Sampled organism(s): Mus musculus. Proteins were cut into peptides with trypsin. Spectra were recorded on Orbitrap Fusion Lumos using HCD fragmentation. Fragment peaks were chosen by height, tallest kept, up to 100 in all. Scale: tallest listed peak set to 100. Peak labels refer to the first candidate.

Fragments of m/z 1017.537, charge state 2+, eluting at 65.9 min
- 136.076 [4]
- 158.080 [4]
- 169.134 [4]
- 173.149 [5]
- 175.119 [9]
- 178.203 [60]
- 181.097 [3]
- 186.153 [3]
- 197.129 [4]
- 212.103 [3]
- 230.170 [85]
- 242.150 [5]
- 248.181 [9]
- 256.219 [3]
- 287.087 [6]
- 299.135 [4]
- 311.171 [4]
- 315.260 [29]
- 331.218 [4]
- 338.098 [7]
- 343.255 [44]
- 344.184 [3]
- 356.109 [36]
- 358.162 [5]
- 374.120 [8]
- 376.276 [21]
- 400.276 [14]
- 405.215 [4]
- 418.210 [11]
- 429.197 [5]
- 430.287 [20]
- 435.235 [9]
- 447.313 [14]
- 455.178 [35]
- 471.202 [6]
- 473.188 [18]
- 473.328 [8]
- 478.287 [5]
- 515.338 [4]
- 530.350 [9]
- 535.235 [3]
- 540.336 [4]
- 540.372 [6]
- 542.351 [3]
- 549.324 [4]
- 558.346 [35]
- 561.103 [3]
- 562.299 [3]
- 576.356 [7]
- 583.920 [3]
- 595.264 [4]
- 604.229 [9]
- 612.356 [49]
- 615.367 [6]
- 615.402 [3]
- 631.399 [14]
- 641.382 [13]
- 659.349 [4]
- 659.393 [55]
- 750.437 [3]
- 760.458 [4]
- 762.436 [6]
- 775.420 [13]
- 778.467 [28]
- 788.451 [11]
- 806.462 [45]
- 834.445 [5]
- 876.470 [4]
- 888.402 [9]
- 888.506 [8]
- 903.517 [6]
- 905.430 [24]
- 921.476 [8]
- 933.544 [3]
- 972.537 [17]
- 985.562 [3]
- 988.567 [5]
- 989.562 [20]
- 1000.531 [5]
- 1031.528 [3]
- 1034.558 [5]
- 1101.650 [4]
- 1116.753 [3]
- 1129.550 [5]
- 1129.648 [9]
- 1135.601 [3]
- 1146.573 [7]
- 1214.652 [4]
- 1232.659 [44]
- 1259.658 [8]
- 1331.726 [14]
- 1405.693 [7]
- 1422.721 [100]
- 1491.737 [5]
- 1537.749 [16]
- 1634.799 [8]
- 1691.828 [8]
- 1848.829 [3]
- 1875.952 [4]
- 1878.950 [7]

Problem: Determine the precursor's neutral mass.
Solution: M = (m/z − 1.00728) × 2 = 2033.059 Da.

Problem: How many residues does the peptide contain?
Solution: 15 residues long.

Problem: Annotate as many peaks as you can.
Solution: [(136.08, "Imm-Y"), (175.12, "y1+"), (230.17, "intact tag"), (311.17, "PVN internal"), (315.26, "a1+"), (343.26, "b1+"), (400.28, "b2+"), (405.22, "YLQ internal"), (418.21, "y3-NH3+"), (435.24, "y3+"), (471.20, "PVNC(+57.02) internal"), (595.26, "y4+"), (612.36, "b4+"), (775.42, "b5+"), (888.40, "y7-NH3+"), (888.51, "b6+"), (905.43, "y7+"), (1101.65, "a8+"), (1129.55, "y9-NH3+"), (1129.65, "b8+"), (1146.57, "y9+"), (1259.66, "y10+"), (1405.69, "y11-NH3+"), (1422.72, "y11+"), (1537.75, "y12+"), (1634.80, "y13+"), (1691.83, "y14+")]

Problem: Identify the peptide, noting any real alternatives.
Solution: (+229.16)-LGPN(+0.98)YLQIPVNC(+57.02)PYR
Chance of being right: 99%
Other possibilities: none